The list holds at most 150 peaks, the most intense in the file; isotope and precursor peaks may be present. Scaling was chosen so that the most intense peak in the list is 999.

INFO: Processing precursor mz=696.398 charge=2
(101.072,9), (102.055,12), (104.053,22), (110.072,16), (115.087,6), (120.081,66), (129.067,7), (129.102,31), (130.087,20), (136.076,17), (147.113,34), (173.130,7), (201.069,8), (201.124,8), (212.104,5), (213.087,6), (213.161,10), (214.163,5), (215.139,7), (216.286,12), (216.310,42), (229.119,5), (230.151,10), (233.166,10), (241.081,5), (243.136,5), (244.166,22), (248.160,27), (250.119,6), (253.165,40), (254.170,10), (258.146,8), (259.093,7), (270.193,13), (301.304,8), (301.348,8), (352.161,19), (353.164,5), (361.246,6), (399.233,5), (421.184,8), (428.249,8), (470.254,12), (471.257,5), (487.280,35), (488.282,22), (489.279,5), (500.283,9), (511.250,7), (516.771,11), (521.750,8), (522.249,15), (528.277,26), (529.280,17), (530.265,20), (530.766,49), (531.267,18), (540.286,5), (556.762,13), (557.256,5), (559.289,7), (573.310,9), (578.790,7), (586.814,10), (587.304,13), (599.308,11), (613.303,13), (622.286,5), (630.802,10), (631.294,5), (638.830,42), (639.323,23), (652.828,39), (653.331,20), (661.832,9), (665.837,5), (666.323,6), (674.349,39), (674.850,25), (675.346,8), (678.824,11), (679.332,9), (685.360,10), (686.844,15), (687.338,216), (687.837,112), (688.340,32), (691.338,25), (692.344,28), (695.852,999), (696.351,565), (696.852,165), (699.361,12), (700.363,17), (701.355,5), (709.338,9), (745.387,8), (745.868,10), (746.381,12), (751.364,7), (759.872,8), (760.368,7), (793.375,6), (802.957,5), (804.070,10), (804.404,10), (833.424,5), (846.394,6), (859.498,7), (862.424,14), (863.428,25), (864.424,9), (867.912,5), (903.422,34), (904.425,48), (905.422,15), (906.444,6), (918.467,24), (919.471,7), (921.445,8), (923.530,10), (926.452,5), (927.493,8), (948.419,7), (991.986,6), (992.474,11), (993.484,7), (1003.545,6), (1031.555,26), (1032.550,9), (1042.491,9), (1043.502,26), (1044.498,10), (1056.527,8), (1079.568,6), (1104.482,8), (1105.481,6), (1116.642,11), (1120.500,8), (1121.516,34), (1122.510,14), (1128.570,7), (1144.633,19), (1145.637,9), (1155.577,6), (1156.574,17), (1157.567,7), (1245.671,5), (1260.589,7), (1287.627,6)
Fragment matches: 147.113 y1 +K, 248.160 y2 +T, 361.246 y3 +L, 918.467 b7, 1031.555 b8 +L, 1144.633 b9 +L, 1245.671 b10 +T, 129.102 y1-H2O, 130.087 y1-NH3, 230.151 y2-H2O, 250.119 a2, 1116.642 a9, 102.055 imm E, 136.076 imm Y, 919.471 b7 M+1, 1032.550 b8 M+1, 1145.637 b9 M+1
Suggested sequence: NYIRLEELLTK
Confidence in the match: good, 90%
Formula: C63H106N16O19
Calculated monoisotopic mass: 1390.7820 Da
Share of listed intensity explained: 7%
Backbone bonds with an ion: 4 of 10
Protein match: BAG family molecular chaperone regulator 5 (Bag5, Q8CI32)
Position in protein: 394-404
Neutral mass: 1390.781 Da

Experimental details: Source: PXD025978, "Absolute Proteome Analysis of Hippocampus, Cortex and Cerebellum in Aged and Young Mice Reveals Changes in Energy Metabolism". The material is from Mus musculus. Recorded for this sample: strain: C57BL/10J; extract: SDS lysate, MED FASP LysC and trypsin digest. The proteins underwent trypsin digestion. Note that the data were acquired on Q Exactive HF with HCD fragmentation.